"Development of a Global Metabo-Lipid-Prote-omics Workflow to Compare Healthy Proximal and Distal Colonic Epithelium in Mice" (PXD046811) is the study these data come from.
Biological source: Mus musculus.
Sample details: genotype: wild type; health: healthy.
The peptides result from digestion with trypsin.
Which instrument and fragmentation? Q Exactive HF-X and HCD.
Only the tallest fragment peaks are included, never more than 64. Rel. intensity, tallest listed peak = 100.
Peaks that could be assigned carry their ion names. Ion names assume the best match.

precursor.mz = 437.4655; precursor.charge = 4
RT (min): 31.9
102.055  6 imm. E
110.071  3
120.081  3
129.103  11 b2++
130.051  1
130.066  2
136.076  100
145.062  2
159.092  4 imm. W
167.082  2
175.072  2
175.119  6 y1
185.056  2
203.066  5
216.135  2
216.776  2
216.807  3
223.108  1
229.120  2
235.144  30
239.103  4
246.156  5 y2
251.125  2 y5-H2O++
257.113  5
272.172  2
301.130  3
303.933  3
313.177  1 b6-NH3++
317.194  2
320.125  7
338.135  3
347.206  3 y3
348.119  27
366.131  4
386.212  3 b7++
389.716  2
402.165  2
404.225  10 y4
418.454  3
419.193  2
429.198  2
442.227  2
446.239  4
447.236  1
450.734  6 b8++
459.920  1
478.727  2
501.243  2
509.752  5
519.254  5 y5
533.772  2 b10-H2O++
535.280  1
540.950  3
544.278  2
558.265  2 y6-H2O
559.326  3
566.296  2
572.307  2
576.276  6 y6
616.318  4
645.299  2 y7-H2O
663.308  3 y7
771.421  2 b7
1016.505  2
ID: KKGAAWEEPSSGN(deam)GTAR
Conf.: 99%
Modified residues: deamidation on N13
Formula: C73H115N23O27
Observed mass: 1745.833 Da
Residues whose order the peaks leave open: G3-E7, P9-S10